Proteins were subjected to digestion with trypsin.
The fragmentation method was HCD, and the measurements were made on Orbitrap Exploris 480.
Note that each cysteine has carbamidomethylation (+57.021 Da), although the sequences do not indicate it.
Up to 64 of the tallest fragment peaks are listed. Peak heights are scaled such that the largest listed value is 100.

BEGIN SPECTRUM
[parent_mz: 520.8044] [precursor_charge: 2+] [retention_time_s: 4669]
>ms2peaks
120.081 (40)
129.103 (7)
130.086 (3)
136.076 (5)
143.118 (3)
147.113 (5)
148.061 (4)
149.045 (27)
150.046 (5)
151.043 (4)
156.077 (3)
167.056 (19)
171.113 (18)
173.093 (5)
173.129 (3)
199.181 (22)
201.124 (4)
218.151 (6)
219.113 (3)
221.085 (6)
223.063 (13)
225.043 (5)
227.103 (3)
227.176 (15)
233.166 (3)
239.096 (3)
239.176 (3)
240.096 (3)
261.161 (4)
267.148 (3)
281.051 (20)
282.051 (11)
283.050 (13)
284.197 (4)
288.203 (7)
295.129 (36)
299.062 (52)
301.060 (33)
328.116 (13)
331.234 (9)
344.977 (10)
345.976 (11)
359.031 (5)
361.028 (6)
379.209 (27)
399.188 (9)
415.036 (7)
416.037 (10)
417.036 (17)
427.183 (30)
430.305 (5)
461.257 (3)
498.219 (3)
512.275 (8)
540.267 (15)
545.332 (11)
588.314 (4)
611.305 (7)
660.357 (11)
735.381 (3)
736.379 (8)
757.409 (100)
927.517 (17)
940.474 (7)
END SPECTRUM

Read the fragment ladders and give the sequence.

The neutral mass of the precursor (m/z 520.8044, 2+) is 1039.594 Da.

y-ion series, C-terminus onward, starting at 19.018 (water plus a proton):
y1 147.113: +128.095 = K
y2 218.151: +71.038 = A
y3 331.234: +113.083 = L/I
y4 430.305: +99.071 = V
y5 545.332: +115.027 = D
y6 660.357: +115.025 = D
y7 757.409: +97.052 = P
y9 927.517: +170.108 = a gap (could be A + V, or G + L/I, in either order)
MH+ exceeds the last y ion by 113.08, corresponding to L/I

From a start of one proton (1.007), the b ions read from the N-terminal end:
b2 171.113: +170.106 = a gap (could be A + V, or G + L/I, in either order)
b3 284.197: +113.084 = L/I
b? 611.305: +327.108 = residues not identified by this step

Between the cleavages of b 171.113 and y 927.517, by the precursor mass: 57.02 = G

The match is the peptide IGIPDDVIAK. Its calculated mass is 1039.591 Da. The masses do not tell L from I, so that choice is not read from the ladders.

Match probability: 99%
Interpreted peaks:
  147.113 y1
  218.151 y2
  331.234 y3
  430.305 y4
  545.332 y5
  660.357 y6
  757.409 y7
  379.209 y7++
  927.517 y9
  171.113 b2
  284.197 b3
  611.305 b6
  129.103 y1-H2O
  130.086 y1-NH3
  201.124 y2-NH3
  143.118 a2
  328.116 int(PDD)
  427.183 int(PDDV)
  540.267 int(PDDVI)